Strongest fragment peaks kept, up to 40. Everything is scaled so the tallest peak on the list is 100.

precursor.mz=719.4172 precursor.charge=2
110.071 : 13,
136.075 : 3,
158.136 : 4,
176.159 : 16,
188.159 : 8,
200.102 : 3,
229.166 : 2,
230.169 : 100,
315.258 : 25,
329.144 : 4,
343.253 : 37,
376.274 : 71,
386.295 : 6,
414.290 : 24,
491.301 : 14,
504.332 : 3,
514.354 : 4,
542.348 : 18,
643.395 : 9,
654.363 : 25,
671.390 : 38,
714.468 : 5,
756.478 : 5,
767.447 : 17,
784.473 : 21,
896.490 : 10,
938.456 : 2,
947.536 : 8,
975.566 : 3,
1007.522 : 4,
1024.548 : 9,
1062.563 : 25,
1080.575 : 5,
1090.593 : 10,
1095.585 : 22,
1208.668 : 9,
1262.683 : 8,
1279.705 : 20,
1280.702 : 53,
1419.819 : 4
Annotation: y1 (376.274); y2 (491.301); y3 (654.363); y4 (767.447); y5 (896.490); y6 (1024.548); y7 (1095.585); b1 (343.253); b2 (414.290); b3 (542.348); b4 (671.390); b5 (784.473); b6 (947.536); b7 (1062.563); y6-NH3 (1007.522); a1 (315.258); a2 (386.295); a3 (514.354); a4 (643.395); a5 (756.478); internal AQ (200.102); internal AQE (329.144); immonium Y (136.075); cleaved tag (230.169)
Assignment: [TMT6plex]-LAQEIYDK[TMT6plex]
Posterior probability: 90%
Alternative assignments: none close
Molecular formula: C60[13C]8H110N12[15N]2O19
Matched intensity: 75%
Bond coverage: 7 of 7
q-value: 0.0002
Protein match: ELMO domain-containing protein (NEMVEDRAFT_v1g171873, A7SLG8)
Location: 82-89
Measured neutral mass: 1436.820 Da
Order taken from the database: none

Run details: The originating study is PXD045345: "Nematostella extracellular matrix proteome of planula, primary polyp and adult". The sample originates from Nematostella vectensis. Sample conditions: material: decellularized mesoglea (extracellular matrix). The peptides come from proteins digested with trypsin. For these measurements the instrument was Q Exactive.